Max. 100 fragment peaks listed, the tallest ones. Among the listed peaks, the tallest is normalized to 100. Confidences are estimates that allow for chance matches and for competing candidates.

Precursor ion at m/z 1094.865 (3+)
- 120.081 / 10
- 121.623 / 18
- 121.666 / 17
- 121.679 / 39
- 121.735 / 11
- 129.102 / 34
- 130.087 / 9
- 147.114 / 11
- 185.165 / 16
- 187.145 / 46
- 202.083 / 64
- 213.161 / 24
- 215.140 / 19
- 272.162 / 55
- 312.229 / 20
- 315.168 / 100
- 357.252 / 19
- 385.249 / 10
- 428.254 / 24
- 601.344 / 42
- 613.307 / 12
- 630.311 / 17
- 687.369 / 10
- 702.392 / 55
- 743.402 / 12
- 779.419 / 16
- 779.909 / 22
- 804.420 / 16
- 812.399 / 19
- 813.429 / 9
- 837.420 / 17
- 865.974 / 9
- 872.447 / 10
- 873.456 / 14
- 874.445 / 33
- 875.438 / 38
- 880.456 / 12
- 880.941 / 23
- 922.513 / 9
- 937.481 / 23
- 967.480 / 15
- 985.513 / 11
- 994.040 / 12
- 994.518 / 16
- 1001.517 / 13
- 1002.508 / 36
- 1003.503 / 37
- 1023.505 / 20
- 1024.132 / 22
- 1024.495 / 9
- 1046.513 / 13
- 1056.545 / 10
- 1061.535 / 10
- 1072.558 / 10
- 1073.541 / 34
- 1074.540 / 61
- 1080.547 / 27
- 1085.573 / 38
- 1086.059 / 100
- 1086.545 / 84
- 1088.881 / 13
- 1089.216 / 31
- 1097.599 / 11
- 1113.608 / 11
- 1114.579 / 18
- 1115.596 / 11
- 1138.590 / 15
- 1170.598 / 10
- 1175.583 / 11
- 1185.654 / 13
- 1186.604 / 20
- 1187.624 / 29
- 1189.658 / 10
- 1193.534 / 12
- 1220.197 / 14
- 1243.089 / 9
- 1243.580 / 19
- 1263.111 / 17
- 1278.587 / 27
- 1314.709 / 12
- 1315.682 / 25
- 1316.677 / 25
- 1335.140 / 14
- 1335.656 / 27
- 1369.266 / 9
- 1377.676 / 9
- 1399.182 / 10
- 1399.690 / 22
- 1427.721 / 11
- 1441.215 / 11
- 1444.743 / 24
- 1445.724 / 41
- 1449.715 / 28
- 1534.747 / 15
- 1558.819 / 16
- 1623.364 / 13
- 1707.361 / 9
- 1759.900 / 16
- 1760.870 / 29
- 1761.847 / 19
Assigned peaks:
272.162,b3
187.145,a2
129.102,y1-H2O
1089.216,precursor-NH3³⁺
1278.587,y22²⁺
1399.690,y24²⁺ iso1
357.252,a4
215.140,b2
812.399,y6
804.420,b15²⁺
1534.747,y27²⁺
1335.140,y23²⁺
1088.881,precursor-H2O³⁺
1193.534,y20²⁺
147.114,y1
1399.182,y24²⁺
385.249,b4
120.081,immonium F
130.087,y1-NH3
1243.089,y21²⁺
Putative IDs:
1. TLGITQLAVAINKMDTVNFSEADYNEMKK with a calcium ion in place of two protons (+37.947 Da) (unlocalised) 0.40

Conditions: The study's record names Nitratidesulfovibrio vulgaris str. Hildenborough and Methanococcus maripaludis S2. Sample details: treatment: monoculture; material: whole cells; medium: CCMA medium, anaerobic, 37 °C; time: stationary phase. Proteins were subjected to digestion with trypsin. Instrument used: Orbitrap Exploris 480. Fragmentation used: HCD.